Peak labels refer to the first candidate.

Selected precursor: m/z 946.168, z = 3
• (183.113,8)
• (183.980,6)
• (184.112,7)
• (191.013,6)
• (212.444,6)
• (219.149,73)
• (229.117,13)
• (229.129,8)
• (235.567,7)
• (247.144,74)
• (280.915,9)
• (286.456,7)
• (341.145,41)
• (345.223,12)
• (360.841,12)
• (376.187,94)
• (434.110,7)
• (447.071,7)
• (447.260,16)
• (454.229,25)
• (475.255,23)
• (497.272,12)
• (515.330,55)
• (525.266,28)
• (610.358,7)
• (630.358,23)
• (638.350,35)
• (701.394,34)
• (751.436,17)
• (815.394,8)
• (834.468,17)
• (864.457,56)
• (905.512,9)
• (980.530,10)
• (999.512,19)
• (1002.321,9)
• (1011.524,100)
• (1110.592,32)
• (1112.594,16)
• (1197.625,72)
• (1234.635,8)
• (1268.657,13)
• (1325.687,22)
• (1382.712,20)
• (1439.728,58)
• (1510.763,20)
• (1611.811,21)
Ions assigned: y3 +VAR at 345.22; y5 +AV at 515.33; y6 +D at 630.36; y7 +A at 701.39; y8 +Y at 864.46; y9 +F at 1011.52; y10 +V at 1110.59; y11 +S at 1197.63; y12 +A at 1268.66; y13 +G at 1325.69; y14 +G at 1382.71; y15 +G at 1439.73; y16 +A at 1510.76; y17 +T at 1611.81; b2 +FV at 247.14; b3 +E at 376.19; b4 +V at 475.26; b8 at 815.39; b10 +IA at 999.51; b11 +L at 1112.59; a2 at 219.15; a4 at 447.26; internal-VE at 229.12; internal-PGGE at 341.15; internal-PGGEI at 454.23; internal-PGGEIA at 525.27
Top candidate: FVEVPGGEIALLTAGGGASVFYADAVVAR
Match confidence: very strong, 99%
Mods: none
Calculated monoisotopic mass: 2835.4807 Da
Backbone bonds with an ion: 20 of 28
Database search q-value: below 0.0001
Source protein: Citrate lyase, subunit1 (CT1089, Q8KDG1)
Residues: 253-281
Species: Chlorobaculum tepidum
Measured neutral mass: 2835.482 Da

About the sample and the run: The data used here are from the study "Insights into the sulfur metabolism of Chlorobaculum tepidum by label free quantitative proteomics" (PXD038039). The biological source of the sample is Chlorobaculum tepidum TLS. Experimental condition: material: whole cell lysate; time: 20 hours post incubation. Enzyme: trypsin. Which fragmentation method? HCD.